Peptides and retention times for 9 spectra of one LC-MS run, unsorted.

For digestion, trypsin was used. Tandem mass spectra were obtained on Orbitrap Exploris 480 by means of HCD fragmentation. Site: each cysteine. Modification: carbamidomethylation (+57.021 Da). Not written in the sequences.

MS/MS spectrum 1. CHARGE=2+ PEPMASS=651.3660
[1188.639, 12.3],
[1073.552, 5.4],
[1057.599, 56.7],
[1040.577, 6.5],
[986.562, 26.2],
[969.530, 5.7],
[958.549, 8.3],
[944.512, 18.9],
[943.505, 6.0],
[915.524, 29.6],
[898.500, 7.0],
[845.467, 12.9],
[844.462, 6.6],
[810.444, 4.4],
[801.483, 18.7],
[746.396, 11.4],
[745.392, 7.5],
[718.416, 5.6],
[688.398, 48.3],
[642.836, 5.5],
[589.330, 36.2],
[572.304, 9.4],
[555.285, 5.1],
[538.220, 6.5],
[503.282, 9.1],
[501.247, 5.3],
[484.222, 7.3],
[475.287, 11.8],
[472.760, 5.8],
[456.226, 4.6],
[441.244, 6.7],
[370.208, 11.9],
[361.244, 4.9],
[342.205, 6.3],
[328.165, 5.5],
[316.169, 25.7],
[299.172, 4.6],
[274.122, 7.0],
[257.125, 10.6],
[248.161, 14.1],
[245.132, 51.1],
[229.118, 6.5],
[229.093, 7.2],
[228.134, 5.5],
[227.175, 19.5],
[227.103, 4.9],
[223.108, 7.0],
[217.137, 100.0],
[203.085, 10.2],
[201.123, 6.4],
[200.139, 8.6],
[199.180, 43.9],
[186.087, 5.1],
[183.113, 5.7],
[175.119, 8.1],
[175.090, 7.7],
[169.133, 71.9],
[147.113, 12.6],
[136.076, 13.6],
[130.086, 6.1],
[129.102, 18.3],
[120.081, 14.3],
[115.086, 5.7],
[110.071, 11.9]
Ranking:
1) IMAANLVNNITK: 0.99
Assignments:
129.102 → y1-H2O
130.086 → y1-NH3
147.113 → y1
175.090 → internal-MA-CO
186.087 → internal-AN
200.139 → internal-NL-CO
203.085 → internal-MA
217.137 → a2
228.134 → internal-NL
229.093 → internal-NN
245.132 → b2
248.161 → y2
257.125 → internal-AAN
274.122 → internal-MAA
299.172 → internal-ANL
316.169 → b3
361.244 → y3
370.208 → internal-AANL
441.244 → internal-NLVN
475.287 → y4
484.222 → b5-NH3
501.247 → b5
572.304 → y5-NH3
589.330 → y5
688.398 → y6
801.483 → y7
898.500 → y8-NH3
915.524 → y8
969.530 → y9-NH3
986.562 → y9
1040.577 → y10-NH3
1057.599 → y10
1188.639 → y11
Eluted at 59.4 min

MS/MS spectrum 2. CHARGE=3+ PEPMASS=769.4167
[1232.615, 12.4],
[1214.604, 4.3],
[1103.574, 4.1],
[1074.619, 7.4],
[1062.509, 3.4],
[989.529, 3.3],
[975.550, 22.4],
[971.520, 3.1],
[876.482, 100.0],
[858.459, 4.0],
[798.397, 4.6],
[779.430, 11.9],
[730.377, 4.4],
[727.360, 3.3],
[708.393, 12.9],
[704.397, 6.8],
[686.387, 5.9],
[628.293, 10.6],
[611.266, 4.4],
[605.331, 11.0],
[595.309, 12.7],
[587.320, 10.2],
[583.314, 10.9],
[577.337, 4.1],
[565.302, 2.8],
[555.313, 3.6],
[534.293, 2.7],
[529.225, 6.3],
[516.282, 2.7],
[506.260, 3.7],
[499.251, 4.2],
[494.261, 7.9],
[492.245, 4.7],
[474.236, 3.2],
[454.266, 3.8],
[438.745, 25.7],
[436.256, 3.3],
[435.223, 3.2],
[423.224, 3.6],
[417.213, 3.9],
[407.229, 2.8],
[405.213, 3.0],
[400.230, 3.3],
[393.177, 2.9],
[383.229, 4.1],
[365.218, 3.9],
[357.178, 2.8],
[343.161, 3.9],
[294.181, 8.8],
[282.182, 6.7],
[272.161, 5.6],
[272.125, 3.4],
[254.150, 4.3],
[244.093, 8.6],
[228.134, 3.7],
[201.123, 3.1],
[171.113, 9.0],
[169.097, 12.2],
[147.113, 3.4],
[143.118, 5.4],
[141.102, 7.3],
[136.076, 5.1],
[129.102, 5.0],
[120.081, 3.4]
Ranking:
1) VATYGIVGDLNEVVPALTAEFK: 0.99
Assignments:
120.081 → F immonium
129.102 → y1-H2O
136.076 → Y immonium
141.102 → internal-PA-CO
143.118 → a2
147.113 → y1
169.097 → internal-PA
171.113 → b2
228.134 → internal-LN
244.093 → internal-NE
254.150 → b3-H2O
272.125 → internal-VGD
272.161 → b3
282.182 → internal-PAL
294.181 → y2
343.161 → internal-DLN
357.178 → internal-LNE
383.229 → internal-PALT
393.177 → internal-ATYG
405.213 → y3-H2O
407.229 → a4
417.213 → b4-H2O
423.224 → y3
435.223 → b4
438.745 → y8(2+)
454.266 → internal-PALTA
474.236 → b5-H2O
492.245 → b5
494.261 → y4
577.337 → a6
587.320 → b6-H2O
595.309 → y5
605.331 → b6
686.387 → b7-H2O
704.397 → b7
708.393 → y6
779.430 → y7
876.482 → y8
971.520 → b10-H2O
975.550 → y9
989.529 → b10
1074.619 → y10
1103.574 → b11
1214.604 → b12-H2O
1232.615 → b12
Eluted at 77.2 min

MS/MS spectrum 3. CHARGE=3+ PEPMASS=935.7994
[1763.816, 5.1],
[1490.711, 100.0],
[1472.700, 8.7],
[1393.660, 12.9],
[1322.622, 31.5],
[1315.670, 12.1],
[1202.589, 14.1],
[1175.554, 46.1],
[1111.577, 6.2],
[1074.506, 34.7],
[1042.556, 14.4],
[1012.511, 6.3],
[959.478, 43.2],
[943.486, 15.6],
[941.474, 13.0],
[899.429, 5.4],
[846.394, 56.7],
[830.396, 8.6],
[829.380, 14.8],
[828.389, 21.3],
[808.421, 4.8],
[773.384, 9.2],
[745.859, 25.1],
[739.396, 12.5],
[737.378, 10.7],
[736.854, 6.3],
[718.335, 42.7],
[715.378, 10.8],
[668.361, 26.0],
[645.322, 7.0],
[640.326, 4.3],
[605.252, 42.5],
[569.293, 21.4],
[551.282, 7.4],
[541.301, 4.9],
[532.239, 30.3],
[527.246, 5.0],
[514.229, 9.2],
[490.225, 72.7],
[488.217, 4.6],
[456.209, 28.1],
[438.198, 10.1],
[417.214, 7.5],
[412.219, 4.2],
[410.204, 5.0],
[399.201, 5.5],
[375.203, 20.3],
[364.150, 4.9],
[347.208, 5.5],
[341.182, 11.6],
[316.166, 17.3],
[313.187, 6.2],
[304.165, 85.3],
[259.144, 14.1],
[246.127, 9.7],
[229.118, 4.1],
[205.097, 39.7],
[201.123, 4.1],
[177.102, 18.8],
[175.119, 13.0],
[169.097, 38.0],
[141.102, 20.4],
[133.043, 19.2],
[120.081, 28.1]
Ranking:
1) GFVAPSGVDLVCIPAFTDIQIDGEER: 0.99
Assignments:
120.081 → F immonium
133.043 → C(cam) immonium
141.102 → internal-AP-CO
169.097 → internal-AP
175.119 → y1
177.102 → a2
201.123 → internal-DL-CO
205.097 → b2
229.118 → internal-DL
304.165 → b3
316.166 → internal-PAF
341.182 → internal-PSGV
347.208 → a4
364.150 → internal-FTD
375.203 → b4
417.214 → internal-PAFT
456.209 → internal-PSGVD
488.217 → internal-DLVC
490.225 → y4
532.239 → internal-PAFTD
569.293 → internal-PSGVDL
605.252 → y5
645.322 → internal-PAFTDI
715.378 → b8
718.335 → y6
736.854 → y13-H2O(2+)
745.859 → y13(2+)
828.389 → y7-H2O
830.396 → b9
846.394 → y7
941.474 → y8-H2O
943.486 → b10
959.478 → y8
1042.556 → b11
1074.506 → y9
1175.554 → y10
1202.589 → b12
1315.670 → b13
1322.622 → y11
1393.660 → y12
1472.700 → y13-H2O
1490.711 → y13
1763.816 → y15
Eluted at 76.0 min

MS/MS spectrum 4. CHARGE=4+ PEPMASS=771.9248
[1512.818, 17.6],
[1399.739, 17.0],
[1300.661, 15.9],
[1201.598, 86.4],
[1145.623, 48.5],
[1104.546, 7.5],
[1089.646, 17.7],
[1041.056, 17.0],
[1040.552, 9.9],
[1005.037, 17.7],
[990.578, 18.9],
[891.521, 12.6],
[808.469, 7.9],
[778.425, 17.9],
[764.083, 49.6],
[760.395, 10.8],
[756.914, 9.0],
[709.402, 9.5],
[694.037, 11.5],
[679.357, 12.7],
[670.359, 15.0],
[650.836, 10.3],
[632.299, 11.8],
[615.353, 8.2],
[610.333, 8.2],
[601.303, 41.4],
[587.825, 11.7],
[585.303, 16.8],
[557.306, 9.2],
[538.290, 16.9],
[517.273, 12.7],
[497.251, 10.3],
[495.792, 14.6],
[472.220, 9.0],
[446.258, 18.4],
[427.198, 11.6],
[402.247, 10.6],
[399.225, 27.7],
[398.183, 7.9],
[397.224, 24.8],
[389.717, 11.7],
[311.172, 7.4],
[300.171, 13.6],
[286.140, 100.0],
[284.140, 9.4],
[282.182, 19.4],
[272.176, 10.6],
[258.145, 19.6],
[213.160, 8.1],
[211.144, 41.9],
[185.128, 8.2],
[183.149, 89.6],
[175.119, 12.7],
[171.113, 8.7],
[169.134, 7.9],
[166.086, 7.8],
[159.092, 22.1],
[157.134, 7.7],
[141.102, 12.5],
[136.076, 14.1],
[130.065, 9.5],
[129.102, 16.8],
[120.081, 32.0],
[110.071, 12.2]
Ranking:
1) DGIIWPIPIAPYHVIVVPVNMKDDQVR: 0.99
Assignments:
110.071 → H immonium
136.076 → Y immonium
157.134 → internal-IA-CO
159.092 → W immonium
171.113 → internal-GI
175.119 → y1
183.149 → internal-PI-CO
185.128 → internal-IA
211.144 → internal-PI
213.160 → internal-VI
258.145 → a3
272.176 → internal-IW-CO
282.182 → internal-PIA
284.140 → internal-WP
286.140 → b3
300.171 → internal-IW
311.172 → internal-PVN
397.224 → internal-IWP
398.183 → internal-PYH
399.225 → b4
402.247 → y3
497.251 → internal-PYHV
517.273 → y4
557.306 → a5
585.303 → b5
601.303 → y10(2+)
610.333 → internal-PYHVI
632.299 → y5
650.836 → y11(2+)
670.359 → y17(3+)
679.357 → internal-PIAPYH
694.037 → y18(3+)
709.402 → internal-PYHVIV
756.914 → y13(2+)
760.395 → y6
764.083 → y20(3+)
1005.037 → y17(2+)
1040.552 → y18(2+)
1041.056 → y18(2+) 13C
1104.546 → y9
1145.623 → y20(2+)
1201.598 → y10
1300.661 → y11
1399.739 → y12
1512.818 → y13
Eluted at 75.0 min

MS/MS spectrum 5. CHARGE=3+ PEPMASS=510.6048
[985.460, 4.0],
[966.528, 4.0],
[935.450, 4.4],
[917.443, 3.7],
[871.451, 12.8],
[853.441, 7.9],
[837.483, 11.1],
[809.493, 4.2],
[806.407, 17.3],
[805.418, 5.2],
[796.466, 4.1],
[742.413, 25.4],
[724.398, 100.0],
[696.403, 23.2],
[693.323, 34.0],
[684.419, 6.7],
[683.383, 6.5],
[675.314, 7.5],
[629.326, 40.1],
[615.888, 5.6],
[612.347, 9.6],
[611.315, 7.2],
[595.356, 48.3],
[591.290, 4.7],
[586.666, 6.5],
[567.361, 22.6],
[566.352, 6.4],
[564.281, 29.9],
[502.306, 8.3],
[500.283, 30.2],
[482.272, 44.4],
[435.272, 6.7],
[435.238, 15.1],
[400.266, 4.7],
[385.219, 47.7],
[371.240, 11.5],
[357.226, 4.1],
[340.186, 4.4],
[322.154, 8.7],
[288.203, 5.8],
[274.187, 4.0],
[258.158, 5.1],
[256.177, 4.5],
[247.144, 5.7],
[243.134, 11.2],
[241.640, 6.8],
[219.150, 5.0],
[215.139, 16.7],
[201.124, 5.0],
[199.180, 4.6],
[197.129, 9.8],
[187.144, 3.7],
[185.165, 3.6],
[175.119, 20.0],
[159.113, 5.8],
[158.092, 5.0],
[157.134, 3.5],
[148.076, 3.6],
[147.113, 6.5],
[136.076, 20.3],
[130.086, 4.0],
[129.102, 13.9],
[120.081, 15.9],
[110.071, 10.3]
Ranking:
1) RVEPLELEELM[Oxidation]R: 0.99
Assignments:
120.081 → b2-NH3(2+)
158.092 → y1-NH3
175.119 → y1
215.139 → internal-LE-CO
241.640 → b4(2+)
243.134 → internal-LE
256.177 → b2
258.158 → y2-CH4SO
322.154 → y2
340.186 → internal-EPL
357.226 → a3
371.240 → y3-CH4SO
385.219 → b3
435.238 → y3
482.272 → b4
500.283 → y4-CH4SO
564.281 → y4
567.361 → a5
595.356 → b5
629.326 → y5-CH4SO
675.314 → y5-H2O
693.323 → y5
696.403 → a6
724.398 → b6
742.413 → y6-CH4SO
806.407 → y6
809.493 → a7
837.483 → b7
871.451 → y7-CH4SO
917.443 → y7-H2O
935.450 → y7
966.528 → b8
Eluted at 57.0 min

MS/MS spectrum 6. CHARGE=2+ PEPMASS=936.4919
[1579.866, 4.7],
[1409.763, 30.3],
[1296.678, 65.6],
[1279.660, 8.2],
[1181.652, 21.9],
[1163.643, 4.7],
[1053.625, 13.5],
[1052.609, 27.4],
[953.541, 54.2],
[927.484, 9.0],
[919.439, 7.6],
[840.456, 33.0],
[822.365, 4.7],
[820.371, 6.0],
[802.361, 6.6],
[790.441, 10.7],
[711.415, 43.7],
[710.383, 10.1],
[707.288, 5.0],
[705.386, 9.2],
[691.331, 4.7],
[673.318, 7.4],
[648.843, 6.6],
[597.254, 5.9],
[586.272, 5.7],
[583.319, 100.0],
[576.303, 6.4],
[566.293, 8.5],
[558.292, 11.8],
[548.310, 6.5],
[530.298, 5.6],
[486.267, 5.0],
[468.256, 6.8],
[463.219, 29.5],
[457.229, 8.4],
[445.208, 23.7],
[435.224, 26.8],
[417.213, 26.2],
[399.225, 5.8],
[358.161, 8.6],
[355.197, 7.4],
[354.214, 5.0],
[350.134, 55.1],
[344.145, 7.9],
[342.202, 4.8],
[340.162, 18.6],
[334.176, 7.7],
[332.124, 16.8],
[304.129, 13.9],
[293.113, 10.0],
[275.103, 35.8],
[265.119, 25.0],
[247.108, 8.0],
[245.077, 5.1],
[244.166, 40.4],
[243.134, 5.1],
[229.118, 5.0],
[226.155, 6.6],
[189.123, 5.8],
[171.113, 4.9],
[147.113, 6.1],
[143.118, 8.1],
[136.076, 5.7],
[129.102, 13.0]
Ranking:
1) EYGLIDEVLEKPNQPK: 0.99
Assignments:
129.102 → y1-H2O
136.076 → Y immonium
143.118 → internal-GL-CO
147.113 → y1
171.113 → internal-GL
226.155 → y2-H2O
229.118 → internal-ID
243.134 → internal-LE
244.166 → y2
245.077 → internal-DE
265.119 → a2
275.103 → b2-H2O
293.113 → b2
332.124 → b3-H2O
334.176 → internal-YGL
340.162 → internal-PNQ
342.202 → internal-LID
344.145 → internal-DEV
350.134 → b3
354.214 → y3-H2O
355.197 → y3-NH3
358.161 → internal-IDE
399.225 → internal-GLID
435.224 → a4
445.208 → b4-H2O
457.229 → internal-IDEV
463.219 → b4
468.256 → y4-H2O
486.267 → y4
548.310 → a5
558.292 → b5-H2O
566.293 → y5-NH3
576.303 → b5
583.319 → y5
648.843 → y11(2+)
673.318 → b6-H2O
691.331 → b6
705.386 → y12(2+)
711.415 → y6
790.441 → y14(2+)
802.361 → b7-H2O
820.371 → b7
840.456 → y7
919.439 → b8
927.484 → p-H2O(2+)
953.541 → y8
1052.609 → y9
1163.643 → y10-H2O
1181.652 → y10
1279.660 → y11-NH3
1296.678 → y11
1409.763 → y12
1579.866 → y14
Eluted at 61.6 min

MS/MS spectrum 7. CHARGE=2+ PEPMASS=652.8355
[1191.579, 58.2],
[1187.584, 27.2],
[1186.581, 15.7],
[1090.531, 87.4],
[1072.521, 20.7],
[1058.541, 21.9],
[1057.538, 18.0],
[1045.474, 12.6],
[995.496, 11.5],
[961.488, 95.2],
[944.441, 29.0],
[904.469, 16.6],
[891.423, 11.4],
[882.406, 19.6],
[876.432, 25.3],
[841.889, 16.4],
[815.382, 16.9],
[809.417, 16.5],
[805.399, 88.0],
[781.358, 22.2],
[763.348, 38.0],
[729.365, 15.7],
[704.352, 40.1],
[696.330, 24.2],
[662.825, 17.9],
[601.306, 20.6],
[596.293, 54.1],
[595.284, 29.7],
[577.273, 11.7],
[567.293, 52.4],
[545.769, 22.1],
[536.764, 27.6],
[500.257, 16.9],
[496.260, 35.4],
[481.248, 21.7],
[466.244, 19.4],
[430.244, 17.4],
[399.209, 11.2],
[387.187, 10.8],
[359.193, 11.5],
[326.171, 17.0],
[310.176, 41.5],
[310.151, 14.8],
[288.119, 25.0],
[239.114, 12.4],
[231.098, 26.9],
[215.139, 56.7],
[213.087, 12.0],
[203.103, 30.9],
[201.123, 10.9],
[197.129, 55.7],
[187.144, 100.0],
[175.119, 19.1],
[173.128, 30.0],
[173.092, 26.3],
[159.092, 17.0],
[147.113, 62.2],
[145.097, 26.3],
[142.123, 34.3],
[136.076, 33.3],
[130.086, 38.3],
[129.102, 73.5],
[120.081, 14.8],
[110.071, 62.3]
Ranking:
1) ITEGVTHAWYK: 0.99
Assignments:
110.071 → H immonium
129.102 → y1-H2O
130.086 → y1-NH3
136.076 → Y immonium
147.113 → y1
159.092 → W immonium
173.128 → internal-VT-CO
187.144 → a2
197.129 → b2-H2O
201.123 → internal-VT
203.103 → internal-TE-CO
213.087 → internal-TE-H2O
215.139 → b2
231.098 → internal-TE
239.114 → internal-TH
288.119 → internal-TEG
310.151 → internal-THA
310.176 → y2
326.171 → b3-H2O
387.187 → internal-TEGV
481.248 → y8(2+)
496.260 → y3
536.764 → y9-H2O(2+)
545.769 → y9(2+)
567.293 → y4
596.293 → y10(2+)
704.352 → y5
805.399 → y6
809.417 → b8
904.469 → y7
961.488 → y8
995.496 → b9
1072.521 → y9-H2O
1090.531 → y9
1191.579 → y10
Eluted at 48.3 min

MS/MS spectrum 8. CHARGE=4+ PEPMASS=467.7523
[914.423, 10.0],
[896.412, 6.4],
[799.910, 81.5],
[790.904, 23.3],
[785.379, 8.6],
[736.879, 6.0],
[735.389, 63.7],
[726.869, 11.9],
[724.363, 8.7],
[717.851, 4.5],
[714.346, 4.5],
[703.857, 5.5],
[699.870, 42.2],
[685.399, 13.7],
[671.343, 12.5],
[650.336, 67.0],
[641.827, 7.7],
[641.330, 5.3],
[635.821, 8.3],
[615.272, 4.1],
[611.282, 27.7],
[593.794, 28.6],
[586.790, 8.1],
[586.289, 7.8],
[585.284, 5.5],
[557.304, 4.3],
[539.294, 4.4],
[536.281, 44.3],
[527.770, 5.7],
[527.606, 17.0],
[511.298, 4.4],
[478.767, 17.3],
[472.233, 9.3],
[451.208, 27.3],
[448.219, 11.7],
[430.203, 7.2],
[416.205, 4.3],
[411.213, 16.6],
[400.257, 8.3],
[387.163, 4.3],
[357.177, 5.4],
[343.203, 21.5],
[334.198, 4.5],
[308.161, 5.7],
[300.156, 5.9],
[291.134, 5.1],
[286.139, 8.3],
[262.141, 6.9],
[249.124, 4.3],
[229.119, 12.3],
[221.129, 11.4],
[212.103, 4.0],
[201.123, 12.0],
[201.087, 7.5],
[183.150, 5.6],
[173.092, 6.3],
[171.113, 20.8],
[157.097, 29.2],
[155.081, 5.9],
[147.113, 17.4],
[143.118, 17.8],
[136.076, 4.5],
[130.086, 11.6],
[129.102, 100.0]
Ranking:
1) LGVEAVLDDRDERPGVK: 0.99
Assignments:
129.102 → y1-H2O
130.086 → y1-NH3
143.118 → a2
147.113 → y1
155.081 → internal-PG
157.097 → internal-GV
171.113 → b2
173.092 → internal-EA-CO
201.087 → internal-EA
201.123 → internal-VE-CO
229.119 → internal-VE
286.139 → internal-GVE
300.156 → internal-VEA
334.198 → y6-H2O(2+)
343.203 → y6(2+)
357.177 → internal-GVEA
387.163 → internal-DDR
400.257 → y4
478.767 → y8(2+)
527.770 → y9-NH3(2+)
536.281 → y9(2+)
585.284 → y10-NH3(2+)
593.794 → y10(2+)
641.330 → y11-H2O(2+)
641.827 → y11-NH3(2+)
650.336 → y11(2+)
685.399 → y6
699.870 → y12(2+)
726.869 → y13-NH3(2+)
735.389 → y13(2+)
790.904 → y14-H2O(2+)
799.910 → y14(2+)
Eluted at 52.7 min

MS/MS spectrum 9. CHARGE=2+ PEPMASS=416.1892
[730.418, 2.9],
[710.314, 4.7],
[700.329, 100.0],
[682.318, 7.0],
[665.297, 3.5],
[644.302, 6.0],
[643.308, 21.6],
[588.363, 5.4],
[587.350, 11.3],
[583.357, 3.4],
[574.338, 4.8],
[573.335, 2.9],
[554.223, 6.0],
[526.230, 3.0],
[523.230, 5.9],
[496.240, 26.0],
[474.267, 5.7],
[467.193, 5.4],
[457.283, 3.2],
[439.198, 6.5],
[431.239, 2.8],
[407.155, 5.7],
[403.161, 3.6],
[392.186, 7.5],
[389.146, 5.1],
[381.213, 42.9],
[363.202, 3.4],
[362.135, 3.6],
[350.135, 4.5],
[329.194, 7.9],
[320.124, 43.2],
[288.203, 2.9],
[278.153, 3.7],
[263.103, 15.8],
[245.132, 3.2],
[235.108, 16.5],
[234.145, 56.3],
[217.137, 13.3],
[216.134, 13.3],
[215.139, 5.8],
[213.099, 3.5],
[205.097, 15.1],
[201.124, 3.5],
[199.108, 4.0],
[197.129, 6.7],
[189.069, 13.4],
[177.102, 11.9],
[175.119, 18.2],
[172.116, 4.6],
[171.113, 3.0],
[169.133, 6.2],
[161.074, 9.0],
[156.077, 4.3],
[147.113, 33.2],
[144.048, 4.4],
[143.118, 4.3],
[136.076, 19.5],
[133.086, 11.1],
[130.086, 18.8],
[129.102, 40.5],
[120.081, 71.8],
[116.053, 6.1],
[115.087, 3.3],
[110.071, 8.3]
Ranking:
1) MGFDFSK: 0.99
Assignments:
120.081 → F immonium
129.102 → y1-H2O
130.086 → y1-NH3
147.113 → y1
161.074 → a2
177.102 → internal-GF-CO
189.069 → b2
205.097 → internal-GF
216.134 → y2-H2O
234.145 → y2
235.108 → internal-FS
263.103 → internal-FD
320.124 → internal-GFD
350.135 → internal-DFS
363.202 → y3-H2O
381.213 → y3
467.193 → internal-GFDF
496.240 → y4
643.308 → y5
682.318 → y6-H2O
700.329 → y6
Eluted at 55.6 min